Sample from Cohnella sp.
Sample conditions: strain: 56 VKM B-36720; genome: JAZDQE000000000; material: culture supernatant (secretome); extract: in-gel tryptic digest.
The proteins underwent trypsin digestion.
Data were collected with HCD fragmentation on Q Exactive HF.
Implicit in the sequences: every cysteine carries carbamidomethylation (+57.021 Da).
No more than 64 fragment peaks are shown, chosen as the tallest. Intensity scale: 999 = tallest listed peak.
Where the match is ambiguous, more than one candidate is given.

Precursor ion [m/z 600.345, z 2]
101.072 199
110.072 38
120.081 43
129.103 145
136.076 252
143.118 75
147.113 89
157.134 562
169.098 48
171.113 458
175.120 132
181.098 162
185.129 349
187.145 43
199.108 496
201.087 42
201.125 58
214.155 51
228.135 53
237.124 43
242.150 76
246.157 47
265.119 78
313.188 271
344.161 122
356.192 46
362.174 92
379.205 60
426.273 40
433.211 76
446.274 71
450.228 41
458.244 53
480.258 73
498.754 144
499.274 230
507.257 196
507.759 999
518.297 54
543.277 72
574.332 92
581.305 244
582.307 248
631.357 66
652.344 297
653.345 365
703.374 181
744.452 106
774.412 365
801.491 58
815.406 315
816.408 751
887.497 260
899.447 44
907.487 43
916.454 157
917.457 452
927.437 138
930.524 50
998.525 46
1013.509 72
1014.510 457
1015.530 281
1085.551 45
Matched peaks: 101.072 = immonium Q | 157.134 = a2+ | 175.120 = y1+ | 185.129 = b2+ | 246.157 = y2+ | 313.188 = b3+ | 426.273 = b4+ | 446.274 = y4+ | 499.274 = y9-H2O++ | 574.332 = y5+ | 703.374 = y6+ | 774.412 = y7+ | 887.497 = y8+ | 998.525 = y9-NH3+
Possible identities:
1. AIQLAEQSLAR, confident, 99%
Modifications: none
Theoretical neutral mass: 1198.6670 Da
Backbone bonds with an ion: 8 of 10
From protein: Small, acid-soluble spore protein, alpha/beta type (KB449_31125, A0ABT6TSF6)
Location: 48-58